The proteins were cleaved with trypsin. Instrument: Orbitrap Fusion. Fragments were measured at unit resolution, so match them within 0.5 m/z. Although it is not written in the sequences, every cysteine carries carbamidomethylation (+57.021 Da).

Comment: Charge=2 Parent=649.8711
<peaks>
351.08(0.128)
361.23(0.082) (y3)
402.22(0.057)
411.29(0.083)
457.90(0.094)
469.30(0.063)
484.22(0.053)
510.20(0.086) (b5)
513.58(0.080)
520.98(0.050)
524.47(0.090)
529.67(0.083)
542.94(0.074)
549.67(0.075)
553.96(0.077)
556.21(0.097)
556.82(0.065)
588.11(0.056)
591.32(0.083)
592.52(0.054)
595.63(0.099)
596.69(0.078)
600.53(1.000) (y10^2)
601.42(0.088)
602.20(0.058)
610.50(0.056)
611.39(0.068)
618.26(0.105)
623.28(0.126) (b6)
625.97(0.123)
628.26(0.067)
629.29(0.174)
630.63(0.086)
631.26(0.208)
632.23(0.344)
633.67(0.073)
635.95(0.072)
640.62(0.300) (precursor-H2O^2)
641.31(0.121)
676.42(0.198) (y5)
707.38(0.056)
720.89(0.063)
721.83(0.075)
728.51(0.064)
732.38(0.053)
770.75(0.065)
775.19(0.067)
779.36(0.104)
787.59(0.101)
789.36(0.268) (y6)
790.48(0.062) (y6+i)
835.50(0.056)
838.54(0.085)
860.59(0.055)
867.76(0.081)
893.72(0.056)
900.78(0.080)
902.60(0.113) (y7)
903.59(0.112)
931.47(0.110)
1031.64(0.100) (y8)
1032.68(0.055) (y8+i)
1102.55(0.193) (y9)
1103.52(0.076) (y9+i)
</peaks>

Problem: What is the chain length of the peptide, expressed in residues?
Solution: Length: 11 residues.

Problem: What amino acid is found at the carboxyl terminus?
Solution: That is lysine (K).

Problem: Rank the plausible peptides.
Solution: VPAEILWETIK, near certain

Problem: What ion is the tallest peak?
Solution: m/z 600.53 = y10^2; the last 10 residues (PAEILWETIK), charge 2+.

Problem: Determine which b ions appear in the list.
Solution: b5 and b6.

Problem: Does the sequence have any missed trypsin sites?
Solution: No, none.